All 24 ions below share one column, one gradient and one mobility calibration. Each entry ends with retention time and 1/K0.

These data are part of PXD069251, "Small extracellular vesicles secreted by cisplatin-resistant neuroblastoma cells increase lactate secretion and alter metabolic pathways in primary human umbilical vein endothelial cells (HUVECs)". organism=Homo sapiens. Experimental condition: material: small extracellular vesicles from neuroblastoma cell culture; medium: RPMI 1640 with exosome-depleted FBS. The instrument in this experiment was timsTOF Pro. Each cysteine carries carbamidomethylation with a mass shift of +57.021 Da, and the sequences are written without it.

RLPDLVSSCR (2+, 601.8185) RT 20.0 min; 1/K0 = 0.910
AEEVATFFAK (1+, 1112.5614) RT 31.0 min; 1/K0 = 1.218
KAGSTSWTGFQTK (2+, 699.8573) RT 17.0 min; 1/K0 = 0.962
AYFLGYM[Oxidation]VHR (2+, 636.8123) RT 26.1 min; 1/K0 = 0.946
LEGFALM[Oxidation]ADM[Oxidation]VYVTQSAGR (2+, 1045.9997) RT 39.3 min; 1/K0 = 1.197
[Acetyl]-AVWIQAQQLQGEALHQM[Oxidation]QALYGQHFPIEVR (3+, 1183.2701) RT 53.5 min; 1/K0 = 1.155
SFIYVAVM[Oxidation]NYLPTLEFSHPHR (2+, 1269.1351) RT 49.5 min; 1/K0 = 1.370
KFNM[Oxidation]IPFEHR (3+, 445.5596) RT 17.9 min; 1/K0 = 0.743
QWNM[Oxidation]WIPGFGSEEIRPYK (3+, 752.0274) RT 43.6 min; 1/K0 = 0.994
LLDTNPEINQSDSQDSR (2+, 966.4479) RT 22.1 min; 1/K0 = 1.112
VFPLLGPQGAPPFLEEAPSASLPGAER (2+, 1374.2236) RT 55.2 min; 1/K0 = 1.358
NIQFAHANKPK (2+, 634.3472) RT 9.6 min; 1/K0 = 0.976
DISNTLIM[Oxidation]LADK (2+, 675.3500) RT 44.0 min; 1/K0 = 0.946
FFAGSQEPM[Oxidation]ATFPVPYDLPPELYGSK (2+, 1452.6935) RT 52.5 min; 1/K0 = 1.380
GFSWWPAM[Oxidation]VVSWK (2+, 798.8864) RT 53.3 min; 1/K0 = 1.037
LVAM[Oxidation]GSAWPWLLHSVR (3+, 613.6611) RT 43.5 min; 1/K0 = 0.909
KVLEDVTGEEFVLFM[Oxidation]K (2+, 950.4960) RT 41.3 min; 1/K0 = 1.146
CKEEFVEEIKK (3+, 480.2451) RT 14.2 min; 1/K0 = 0.778
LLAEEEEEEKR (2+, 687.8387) RT 12.2 min; 1/K0 = 0.983
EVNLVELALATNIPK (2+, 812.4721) RT 53.3 min; 1/K0 = 1.162
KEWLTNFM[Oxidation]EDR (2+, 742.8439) RT 26.2 min; 1/K0 = 0.994
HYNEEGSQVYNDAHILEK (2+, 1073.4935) RT 22.0 min; 1/K0 = 1.156
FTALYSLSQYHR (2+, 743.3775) RT 29.7 min; 1/K0 = 1.062
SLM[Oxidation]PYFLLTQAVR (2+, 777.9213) RT 48.3 min; 1/K0 = 1.047